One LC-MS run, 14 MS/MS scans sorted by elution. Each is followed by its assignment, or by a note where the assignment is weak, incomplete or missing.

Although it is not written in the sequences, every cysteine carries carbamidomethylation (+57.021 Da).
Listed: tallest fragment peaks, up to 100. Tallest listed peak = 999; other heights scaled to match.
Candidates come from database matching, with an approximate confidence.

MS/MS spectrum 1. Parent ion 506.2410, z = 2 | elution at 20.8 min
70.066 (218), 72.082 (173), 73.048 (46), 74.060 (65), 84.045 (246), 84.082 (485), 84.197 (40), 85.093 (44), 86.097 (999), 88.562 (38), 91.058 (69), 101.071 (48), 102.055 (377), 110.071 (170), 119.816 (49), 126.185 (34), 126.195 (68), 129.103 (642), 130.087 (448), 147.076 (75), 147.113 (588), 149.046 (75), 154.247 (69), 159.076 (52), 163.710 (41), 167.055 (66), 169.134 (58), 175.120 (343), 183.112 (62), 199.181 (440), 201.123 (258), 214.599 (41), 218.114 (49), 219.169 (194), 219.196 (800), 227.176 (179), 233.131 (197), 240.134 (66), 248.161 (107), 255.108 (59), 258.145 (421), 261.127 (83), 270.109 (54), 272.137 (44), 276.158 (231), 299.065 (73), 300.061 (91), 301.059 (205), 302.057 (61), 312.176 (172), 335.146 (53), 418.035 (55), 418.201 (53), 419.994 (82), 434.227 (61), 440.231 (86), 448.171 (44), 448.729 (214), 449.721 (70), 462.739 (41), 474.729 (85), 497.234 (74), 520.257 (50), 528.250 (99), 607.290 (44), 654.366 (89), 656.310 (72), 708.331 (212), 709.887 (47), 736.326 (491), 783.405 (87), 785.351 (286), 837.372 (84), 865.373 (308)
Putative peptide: DRFTSEEK (99%)
Elemental formula: C42H66N12O17
Matched intensity: 41%
Peak identities: 147.113: y1, 276.158: y2, 448.729: y7 2+, 272.137: b2, 520.257: b4, 607.290: b5, 736.326: b6, 865.373: b7, 129.103: y1-H2O, 130.087: y1-NH3, 258.145: y2-H2O, 255.108: b2-NH3, 708.331: a6, 837.372: a7, 497.234: prec-H2O 2+, 74.060: immonium T, 84.045: immonium E-H2O, 84.082: immonium K-NH3, 102.055: immonium E

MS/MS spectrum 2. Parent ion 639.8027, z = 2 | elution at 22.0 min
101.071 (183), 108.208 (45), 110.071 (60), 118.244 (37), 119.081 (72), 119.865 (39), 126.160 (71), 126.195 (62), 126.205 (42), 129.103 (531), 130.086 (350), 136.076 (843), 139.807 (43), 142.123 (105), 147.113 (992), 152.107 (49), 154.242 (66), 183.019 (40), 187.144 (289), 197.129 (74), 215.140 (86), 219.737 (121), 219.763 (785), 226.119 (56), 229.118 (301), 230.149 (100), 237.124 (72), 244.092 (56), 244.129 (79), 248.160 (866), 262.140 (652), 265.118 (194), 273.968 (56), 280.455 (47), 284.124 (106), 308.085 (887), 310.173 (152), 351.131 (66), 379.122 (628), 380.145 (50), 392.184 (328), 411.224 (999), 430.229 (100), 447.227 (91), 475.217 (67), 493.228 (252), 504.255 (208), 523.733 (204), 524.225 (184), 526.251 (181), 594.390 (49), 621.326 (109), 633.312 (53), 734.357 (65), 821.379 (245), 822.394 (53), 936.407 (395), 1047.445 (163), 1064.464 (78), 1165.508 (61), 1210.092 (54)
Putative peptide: LTQDSTEGHYK (99%)
Elemental formula: C54H83N15O21
Matched intensity: 40%
Peak identities: 147.113: y1, 310.173: y2, 447.227: y3, 504.255: y4, 734.357: y6, 821.379: y7, 936.407: y8, 1064.464: y9, 1165.508: y10, 215.140: b2, 129.103: y1-H2O, 130.086: y1-NH3, 1047.445: y9-NH3, 523.733: y9-H2O 2+, 524.225: y9-NH3 2+, 197.129: b2-H2O, 187.144: a2, 101.071: immonium Q, 110.071: immonium H, 136.076: immonium Y

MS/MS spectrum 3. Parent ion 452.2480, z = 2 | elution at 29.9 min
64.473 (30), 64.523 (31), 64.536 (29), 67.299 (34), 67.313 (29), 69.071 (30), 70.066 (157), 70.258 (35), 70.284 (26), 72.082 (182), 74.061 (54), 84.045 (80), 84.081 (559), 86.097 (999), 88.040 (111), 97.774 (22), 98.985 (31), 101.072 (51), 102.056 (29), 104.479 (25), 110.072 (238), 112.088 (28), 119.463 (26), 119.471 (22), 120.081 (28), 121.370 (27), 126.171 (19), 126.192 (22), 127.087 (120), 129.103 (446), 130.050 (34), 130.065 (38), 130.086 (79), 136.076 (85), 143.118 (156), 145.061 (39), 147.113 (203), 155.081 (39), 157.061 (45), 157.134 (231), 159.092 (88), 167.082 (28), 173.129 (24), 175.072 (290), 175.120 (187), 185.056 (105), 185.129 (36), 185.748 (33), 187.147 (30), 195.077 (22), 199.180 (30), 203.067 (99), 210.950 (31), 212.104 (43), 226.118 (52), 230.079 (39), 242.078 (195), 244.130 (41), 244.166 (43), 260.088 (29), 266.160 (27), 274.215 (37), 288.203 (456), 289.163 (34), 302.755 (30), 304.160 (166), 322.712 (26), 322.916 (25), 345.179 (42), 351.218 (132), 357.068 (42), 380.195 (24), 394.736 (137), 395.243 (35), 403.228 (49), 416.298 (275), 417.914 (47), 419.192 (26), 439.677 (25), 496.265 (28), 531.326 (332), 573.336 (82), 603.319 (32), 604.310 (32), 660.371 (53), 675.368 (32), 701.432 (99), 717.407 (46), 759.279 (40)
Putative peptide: no confident match

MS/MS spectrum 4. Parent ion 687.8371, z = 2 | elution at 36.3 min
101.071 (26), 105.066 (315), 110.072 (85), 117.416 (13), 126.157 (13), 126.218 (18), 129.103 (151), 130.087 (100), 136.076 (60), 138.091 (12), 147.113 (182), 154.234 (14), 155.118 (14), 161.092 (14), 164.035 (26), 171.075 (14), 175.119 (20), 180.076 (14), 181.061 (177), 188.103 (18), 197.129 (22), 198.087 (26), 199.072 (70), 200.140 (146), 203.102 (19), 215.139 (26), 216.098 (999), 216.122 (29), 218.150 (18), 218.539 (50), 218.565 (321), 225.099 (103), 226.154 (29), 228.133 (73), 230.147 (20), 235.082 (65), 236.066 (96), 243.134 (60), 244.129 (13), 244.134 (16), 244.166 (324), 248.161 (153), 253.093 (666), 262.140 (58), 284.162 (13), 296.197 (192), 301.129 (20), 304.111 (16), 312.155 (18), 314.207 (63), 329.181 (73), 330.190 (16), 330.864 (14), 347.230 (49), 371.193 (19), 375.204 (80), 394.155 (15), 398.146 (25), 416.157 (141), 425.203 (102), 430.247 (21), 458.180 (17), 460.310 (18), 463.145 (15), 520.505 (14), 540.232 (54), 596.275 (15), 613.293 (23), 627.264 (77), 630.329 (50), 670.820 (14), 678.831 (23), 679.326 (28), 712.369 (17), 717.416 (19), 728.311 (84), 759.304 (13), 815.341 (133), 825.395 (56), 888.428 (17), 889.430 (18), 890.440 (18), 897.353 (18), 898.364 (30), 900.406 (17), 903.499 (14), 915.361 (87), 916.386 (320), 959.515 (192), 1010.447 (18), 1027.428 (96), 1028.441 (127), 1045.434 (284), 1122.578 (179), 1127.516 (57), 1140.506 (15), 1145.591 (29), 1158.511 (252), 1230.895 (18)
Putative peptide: DHYGGQEQLVTK (99%)
Elemental formula: C59H91N17O21
Matched intensity: 36%
Peak identities: 147.113: y1, 248.161: y2, 347.230: y3, 460.310: y4, 717.416: y6, 959.515: y9, 1122.578: y10, 630.329: y11 2+, 253.093: b2, 416.157: b3, 394.155: b7 2+, 915.361: b8, 458.180: b8 2+, 1028.441: b9, 1127.516: b10, 129.103: y1-H2O, 130.087: y1-NH3, 230.147: y2-H2O, 235.082: b2-H2O, 398.146: b3-H2O, 897.353: b8-H2O, 225.099: a2, 678.831: prec-H2O 2+, 679.326: prec-NH3 2+, 296.197: internal LVT-H2O, 314.207: internal LVT, 371.193: internal EQL, 101.071: immonium Q, 110.072: immonium H, 136.076: immonium Y

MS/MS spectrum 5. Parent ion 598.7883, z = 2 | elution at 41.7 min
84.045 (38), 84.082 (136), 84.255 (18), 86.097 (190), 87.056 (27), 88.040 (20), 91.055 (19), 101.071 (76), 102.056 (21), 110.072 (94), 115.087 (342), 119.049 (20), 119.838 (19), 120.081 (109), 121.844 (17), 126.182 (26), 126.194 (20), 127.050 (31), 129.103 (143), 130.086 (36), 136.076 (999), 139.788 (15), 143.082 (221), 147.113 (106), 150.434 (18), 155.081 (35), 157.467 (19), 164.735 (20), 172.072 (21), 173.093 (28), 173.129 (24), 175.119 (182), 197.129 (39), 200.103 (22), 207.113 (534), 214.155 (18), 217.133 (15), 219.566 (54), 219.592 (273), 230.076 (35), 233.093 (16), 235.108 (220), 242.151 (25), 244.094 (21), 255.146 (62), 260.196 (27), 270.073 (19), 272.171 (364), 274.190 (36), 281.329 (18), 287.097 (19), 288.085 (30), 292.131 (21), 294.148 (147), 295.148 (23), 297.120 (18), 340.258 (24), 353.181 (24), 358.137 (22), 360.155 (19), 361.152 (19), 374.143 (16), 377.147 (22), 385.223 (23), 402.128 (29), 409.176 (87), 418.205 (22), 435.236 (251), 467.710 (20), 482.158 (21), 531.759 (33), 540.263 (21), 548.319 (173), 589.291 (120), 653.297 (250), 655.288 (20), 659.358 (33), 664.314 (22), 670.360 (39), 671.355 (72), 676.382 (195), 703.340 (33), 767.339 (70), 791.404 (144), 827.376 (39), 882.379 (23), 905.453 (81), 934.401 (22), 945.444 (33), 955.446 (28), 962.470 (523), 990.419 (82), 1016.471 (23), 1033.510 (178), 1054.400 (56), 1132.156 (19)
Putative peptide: YAGNDQLYPR (99%)
Elemental formula: C53H77N15O17
Matched intensity: 56%
Peak identities: 175.119: y1, 272.171: y2, 435.236: y3, 548.319: y4, 676.382: y5, 791.404: y6, 905.453: y7, 962.470: y8, 1033.510: y9, 235.108: b2, 292.131: b3, 255.146: y2-NH3, 418.205: y3-NH3, 659.358: y5-NH3, 945.444: y8-NH3, 1016.471: y9-NH3, 207.113: a2, 172.072: internal GN, 214.155: internal QL-CO, 230.076: internal ND, 242.151: internal QL, 244.094: internal DQ, 287.097: internal GND, 358.137: internal NDQ, 84.045: immonium Q-NH3, 86.097: immonium L/I, 87.056: immonium N, 88.040: immonium D, 101.071: immonium Q, 136.076: immonium Y

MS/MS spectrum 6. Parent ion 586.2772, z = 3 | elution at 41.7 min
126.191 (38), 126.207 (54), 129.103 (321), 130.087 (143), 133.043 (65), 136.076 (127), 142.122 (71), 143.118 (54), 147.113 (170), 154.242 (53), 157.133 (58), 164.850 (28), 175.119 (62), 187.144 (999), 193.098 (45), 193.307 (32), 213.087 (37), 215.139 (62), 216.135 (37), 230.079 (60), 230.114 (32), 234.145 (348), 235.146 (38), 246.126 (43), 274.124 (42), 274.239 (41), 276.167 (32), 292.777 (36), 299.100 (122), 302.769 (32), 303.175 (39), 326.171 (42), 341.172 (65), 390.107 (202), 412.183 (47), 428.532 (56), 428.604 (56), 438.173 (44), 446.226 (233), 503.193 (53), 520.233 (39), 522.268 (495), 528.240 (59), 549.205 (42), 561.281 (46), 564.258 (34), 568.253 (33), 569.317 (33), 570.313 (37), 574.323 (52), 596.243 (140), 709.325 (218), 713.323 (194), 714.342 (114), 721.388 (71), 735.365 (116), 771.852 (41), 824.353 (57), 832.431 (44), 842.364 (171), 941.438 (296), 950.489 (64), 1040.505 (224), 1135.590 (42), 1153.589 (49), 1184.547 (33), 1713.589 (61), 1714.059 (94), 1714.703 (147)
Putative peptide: TIDNCIVVEGQHDEK (99%)
Elemental formula: C72H117N21O28S
Matched intensity: 46%
Peak identities: 147.113: y1, 528.240: y4, 713.323: y6, 842.364: y7, 941.438: y8, 1040.505: y9, 1153.589: y10, 714.342: y12 2+, 771.852: y13 2+, 215.139: b2, 129.103: y1-H2O, 130.087: y1-NH3, 824.353: y7-H2O, 1135.590: y10-H2O, 187.144: a2, 390.107: internal DNC, 438.173: internal GQHD, 503.193: internal IDNC, 133.043: immonium C(cam)
Likely co-fragmented peptide: GDTHNALVTQFKPDSK (3+, m/z 586.63): 234.145: y2, 446.226: y4, 574.323: y5, 596.243: b6, 709.325: b7, 721.388: y6

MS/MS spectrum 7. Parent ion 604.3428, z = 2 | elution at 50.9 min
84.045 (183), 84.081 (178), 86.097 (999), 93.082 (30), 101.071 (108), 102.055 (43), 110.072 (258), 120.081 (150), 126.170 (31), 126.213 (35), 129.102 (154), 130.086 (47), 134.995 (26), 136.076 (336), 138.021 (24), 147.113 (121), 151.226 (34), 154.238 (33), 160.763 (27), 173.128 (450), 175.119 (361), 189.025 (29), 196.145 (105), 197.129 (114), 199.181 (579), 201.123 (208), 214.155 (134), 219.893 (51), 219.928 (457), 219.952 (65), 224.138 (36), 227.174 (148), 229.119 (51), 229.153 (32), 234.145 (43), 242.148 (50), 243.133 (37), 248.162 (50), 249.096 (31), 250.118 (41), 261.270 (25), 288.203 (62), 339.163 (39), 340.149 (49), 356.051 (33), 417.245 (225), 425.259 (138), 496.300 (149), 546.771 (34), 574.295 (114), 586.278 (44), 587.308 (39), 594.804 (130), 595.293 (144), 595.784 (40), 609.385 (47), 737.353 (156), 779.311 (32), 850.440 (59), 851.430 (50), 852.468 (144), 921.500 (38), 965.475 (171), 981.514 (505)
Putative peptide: LIEDQLAHLR (99%)
Elemental formula: C53H90N16O16
Matched intensity: 47%
Peak identities: 175.119: y1, 288.203: y2, 425.259: y3, 496.300: y4, 609.385: y5, 852.468: y7, 981.514: y8, 227.174: b2, 199.181: a2, 214.155: internal QL-CO, 242.148: internal QL, 243.133: internal IE, 84.045: immonium E-H2O, 86.097: immonium L/I, 101.071: immonium Q, 102.055: immonium E, 110.072: immonium H

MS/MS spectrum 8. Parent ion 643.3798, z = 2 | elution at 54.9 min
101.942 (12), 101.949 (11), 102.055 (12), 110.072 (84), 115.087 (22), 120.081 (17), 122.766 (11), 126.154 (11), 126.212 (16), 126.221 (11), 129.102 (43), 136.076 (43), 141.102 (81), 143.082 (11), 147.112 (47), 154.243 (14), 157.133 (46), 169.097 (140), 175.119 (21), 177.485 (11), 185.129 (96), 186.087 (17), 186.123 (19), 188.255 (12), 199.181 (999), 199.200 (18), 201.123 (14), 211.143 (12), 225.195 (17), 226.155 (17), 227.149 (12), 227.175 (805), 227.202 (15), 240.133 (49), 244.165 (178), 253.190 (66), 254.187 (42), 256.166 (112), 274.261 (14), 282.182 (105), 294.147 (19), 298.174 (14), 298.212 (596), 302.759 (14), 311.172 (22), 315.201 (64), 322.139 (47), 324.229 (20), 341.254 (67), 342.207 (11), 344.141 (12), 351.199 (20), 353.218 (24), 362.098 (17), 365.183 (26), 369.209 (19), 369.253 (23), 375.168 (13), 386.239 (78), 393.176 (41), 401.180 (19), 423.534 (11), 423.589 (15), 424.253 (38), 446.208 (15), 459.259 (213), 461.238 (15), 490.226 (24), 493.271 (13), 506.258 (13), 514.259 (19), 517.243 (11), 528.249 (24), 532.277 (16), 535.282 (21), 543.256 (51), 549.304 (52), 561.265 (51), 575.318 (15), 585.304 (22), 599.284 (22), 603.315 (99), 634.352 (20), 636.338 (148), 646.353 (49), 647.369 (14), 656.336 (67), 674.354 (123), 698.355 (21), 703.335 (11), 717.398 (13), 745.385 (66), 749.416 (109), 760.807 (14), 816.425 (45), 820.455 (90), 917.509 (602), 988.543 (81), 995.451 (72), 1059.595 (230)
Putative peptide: LLAAPAISYAAPK (99%)
Elemental formula: C61H100N14O16
Matched intensity: 78%
Peak identities: 147.112: y1, 244.165: y2, 315.201: y3, 386.239: y4, 549.304: y5, 636.338: y6, 749.416: y7, 820.455: y8, 917.509: y9, 459.259: y9 2+, 988.543: y10, 1059.595: y11, 227.175: b2, 298.212: b3, 369.253: b4, 129.102: y1-H2O, 226.155: y2-H2O, 298.174: y3-NH3, 369.209: y4-NH3, 532.277: y5-NH3, 199.181: a2, 341.254: a4, 115.087: internal AA-CO, 141.102: internal AP-CO, 143.082: internal AA, 157.133: internal LA-CO, 169.097: internal AP, 185.129: internal LA, 201.123: internal IS, 240.133: internal AAP, 256.166: internal LAA, 282.182: internal PAI, 311.172: internal AAPA, 322.139: internal SYA, 353.218: internal LAAP, 393.176: internal SYAA, 603.315: internal PAISYA, 136.076: immonium Y
Likely co-fragmented peptide: LIDDMVAYAM[+15.9949]K (2+, m/z 643.31): 294.147: y2, 365.183: y3, 528.249: y4, 599.284: y5, 698.355: y6

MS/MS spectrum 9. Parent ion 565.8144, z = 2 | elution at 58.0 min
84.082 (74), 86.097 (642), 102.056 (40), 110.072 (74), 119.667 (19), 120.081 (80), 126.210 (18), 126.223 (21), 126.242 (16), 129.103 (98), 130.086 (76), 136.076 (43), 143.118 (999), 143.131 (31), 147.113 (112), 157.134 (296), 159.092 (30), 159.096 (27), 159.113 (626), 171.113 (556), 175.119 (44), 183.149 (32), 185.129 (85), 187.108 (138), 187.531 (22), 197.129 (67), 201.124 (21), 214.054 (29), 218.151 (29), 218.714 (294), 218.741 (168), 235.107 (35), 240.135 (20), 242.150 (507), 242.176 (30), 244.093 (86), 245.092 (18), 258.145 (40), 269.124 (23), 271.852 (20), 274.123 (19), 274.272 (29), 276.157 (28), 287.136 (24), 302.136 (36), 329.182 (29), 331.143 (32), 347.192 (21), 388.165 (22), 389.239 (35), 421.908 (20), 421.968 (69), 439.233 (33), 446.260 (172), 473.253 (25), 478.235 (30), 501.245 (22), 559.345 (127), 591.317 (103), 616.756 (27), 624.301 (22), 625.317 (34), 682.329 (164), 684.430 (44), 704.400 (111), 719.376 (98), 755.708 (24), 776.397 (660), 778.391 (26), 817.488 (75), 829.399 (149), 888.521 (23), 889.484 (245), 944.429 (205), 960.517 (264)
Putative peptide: GIALGCLGLEK (99%)
Elemental formula: C49H87N13O15S
Matched intensity: 61%
Peak identities: 147.113: y1, 276.157: y2, 389.239: y3, 446.260: y4, 559.345: y5, 719.376: y6, 776.397: y7, 889.484: y8, 960.517: y9, 171.113: b2, 242.150: b3, 129.103: y1-H2O, 130.086: y1-NH3, 258.145: y2-H2O, 143.118: a2, 157.134: internal IA-CO, 185.129: internal IA, 274.123: internal CL, 331.143: internal LGC, 388.165: internal GCLG, 84.082: immonium K-NH3, 86.097: immonium L/I, 102.056: immonium E
Likely co-fragmented peptide: SVDFGWYTR (2+, m/z 565.77): 175.119: y1, 187.108: b2, 302.136: b3, 439.233: y3, 682.329: y5, 829.399: y6, 944.429: y7

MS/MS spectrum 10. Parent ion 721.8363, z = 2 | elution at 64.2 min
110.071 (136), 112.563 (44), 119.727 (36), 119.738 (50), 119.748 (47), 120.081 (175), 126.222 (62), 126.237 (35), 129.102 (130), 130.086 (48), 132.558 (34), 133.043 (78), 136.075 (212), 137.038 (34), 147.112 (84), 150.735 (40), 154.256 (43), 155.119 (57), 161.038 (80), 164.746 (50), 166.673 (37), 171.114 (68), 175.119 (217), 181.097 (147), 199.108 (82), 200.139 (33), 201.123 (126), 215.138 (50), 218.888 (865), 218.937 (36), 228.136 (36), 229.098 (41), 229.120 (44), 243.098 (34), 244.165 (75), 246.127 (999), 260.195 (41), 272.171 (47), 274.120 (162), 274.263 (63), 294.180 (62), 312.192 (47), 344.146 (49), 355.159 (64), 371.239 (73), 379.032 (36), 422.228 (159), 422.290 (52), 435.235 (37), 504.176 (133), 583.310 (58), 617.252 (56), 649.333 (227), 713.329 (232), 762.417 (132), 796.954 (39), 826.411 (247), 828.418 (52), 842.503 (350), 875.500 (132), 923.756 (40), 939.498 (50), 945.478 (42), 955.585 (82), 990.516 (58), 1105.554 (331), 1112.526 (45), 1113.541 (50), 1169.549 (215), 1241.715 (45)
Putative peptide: CIDDLLYDM[+15.9949]IR (99%)
Elemental formula: C61H99N15O21S2
Matched intensity: 46%
Peak identities: 175.119: y1, 435.235: y3, 713.329: y5, 826.411: y6, 939.498: y7, 1169.549: y9, 274.120: b2, 504.176: b4, 617.252: b5, 371.239: y3-CH4SO, 649.333: y5-CH4SO, 762.417: y6-CH4SO, 875.500: y7-CH4SO, 1105.554: y9-CH4SO, 133.043: a1, 246.127: a2, 344.146: internal IDD, 136.075: immonium Y

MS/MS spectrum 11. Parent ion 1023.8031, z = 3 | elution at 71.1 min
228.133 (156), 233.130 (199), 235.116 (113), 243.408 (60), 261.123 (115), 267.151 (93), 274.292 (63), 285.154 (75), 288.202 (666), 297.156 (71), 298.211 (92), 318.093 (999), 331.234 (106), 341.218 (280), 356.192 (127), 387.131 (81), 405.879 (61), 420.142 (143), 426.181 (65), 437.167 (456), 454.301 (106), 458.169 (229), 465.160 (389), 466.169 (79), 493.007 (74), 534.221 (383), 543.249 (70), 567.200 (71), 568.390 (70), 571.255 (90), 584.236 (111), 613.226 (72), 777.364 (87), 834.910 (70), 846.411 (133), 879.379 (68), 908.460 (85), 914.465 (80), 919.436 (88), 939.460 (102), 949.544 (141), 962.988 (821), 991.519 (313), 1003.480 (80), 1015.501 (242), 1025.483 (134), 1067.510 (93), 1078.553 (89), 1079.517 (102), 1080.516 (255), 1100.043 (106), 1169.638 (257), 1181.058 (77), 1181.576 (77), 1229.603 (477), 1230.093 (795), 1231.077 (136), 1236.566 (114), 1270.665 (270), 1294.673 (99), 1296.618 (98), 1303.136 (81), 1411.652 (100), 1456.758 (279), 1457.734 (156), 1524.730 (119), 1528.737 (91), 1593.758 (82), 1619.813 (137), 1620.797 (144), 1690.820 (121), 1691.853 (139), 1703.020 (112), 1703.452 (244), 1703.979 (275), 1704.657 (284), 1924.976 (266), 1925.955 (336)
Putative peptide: SDDFFPYASDPHAYWTGYFTSRPTLK (90%)
Elemental formula: C145H193N33O42
Matched intensity: 36%
Peak identities: 949.544: y8, 1169.638: y10, 1270.665: y11, 1456.758: y12, 1619.813: y13, 914.465: y15 2+, 1924.976: y16, 962.988: y16 2+, 1181.058: y20 2+, 1229.603: y21 2+, 1303.136: y22 2+, 318.093: b3, 465.160: b4, 437.167: a4, 534.221: internal PYASD

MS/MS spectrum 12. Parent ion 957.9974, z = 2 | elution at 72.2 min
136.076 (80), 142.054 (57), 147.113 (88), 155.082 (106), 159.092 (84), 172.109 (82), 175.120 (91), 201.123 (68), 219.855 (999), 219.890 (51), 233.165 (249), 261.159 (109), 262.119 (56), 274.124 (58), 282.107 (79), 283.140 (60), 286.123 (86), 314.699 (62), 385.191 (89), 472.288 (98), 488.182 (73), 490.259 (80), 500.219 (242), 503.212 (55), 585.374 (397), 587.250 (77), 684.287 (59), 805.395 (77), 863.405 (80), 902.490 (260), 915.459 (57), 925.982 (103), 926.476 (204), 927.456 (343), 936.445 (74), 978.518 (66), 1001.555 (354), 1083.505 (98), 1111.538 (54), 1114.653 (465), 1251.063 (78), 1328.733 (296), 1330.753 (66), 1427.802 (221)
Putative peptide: SDPGMVDVLVTTDLPSIR (90%)
Elemental formula: C82H139N21O29S
Matched intensity: 43%
Peak identities: 175.120: y1, 472.288: y4, 585.374: y5, 902.490: y8, 1001.555: y9, 1114.653: y10, 1328.733: y12, 1427.802: y13, 488.182: b5, 587.250: b6, 282.107: b3-H2O, 286.123: internal PGM, 385.191: internal PGMV, 500.219: internal PGMVD

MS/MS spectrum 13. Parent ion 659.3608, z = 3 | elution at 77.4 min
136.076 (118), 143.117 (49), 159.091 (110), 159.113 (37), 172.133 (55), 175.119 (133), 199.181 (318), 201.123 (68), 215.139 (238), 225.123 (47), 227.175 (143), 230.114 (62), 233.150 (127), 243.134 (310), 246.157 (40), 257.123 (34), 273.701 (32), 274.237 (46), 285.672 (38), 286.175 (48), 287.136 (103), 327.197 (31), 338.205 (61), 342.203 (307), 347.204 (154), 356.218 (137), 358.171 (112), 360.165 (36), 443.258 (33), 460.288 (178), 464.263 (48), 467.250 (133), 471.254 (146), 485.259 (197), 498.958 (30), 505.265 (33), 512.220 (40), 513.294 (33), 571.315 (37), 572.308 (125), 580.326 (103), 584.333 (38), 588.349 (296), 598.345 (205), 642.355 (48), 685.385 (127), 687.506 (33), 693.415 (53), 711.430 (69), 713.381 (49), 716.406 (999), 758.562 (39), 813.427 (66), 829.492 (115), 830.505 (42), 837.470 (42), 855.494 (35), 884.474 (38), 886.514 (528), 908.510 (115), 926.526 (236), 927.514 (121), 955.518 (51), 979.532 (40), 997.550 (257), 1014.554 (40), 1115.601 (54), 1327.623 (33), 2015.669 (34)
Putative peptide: LLDLYGWTQGLGAQITAR (99%)
Elemental formula: C90H142N24O26
Matched intensity: 55%
Peak identities: 175.119: y1, 246.157: y2, 347.204: y3, 460.288: y4, 588.349: y5, 716.406: y7, 829.492: y8, 886.514: y9, 227.175: b2, 342.203: b3, 443.258: y4-NH3, 571.315: y5-NH3, 285.672: y5-H2O 2+, 642.355: y6-NH3, 997.550: y10-NH3, 199.181: a2, 215.139: internal IT, 230.114: internal TQ, 257.123: internal GAQ, 286.175: internal ITA, 287.136: internal TQG, 505.265: internal LDLY, 136.076: immonium Y, 159.091: immonium W

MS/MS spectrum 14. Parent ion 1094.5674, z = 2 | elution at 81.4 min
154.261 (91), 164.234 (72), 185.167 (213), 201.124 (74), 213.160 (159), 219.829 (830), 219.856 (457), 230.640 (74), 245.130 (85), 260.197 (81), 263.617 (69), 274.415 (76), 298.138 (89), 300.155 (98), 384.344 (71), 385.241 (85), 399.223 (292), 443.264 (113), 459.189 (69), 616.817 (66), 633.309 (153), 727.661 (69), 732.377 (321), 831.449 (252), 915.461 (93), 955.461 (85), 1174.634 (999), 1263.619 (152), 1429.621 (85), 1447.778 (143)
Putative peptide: VLADLNDCLPFVVVEEDLK (90%)
Elemental formula: C98H158N22O32S
Matched intensity: 50%
Peak identities: 260.197: y2, 633.309: y5, 732.377: y6, 831.449: y7, 1174.634: y10, 213.160: b2, 399.223: b4, 185.167: a2, 245.130: internal PF, 300.155: internal LAD, 443.264: internal PFVV

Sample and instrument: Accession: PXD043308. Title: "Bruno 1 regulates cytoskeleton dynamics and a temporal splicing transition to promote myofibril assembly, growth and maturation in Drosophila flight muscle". Sample origin: Drosophila melanogaster. Protein cleavage by trypsin. Setup: Q Exactive HF, HCD.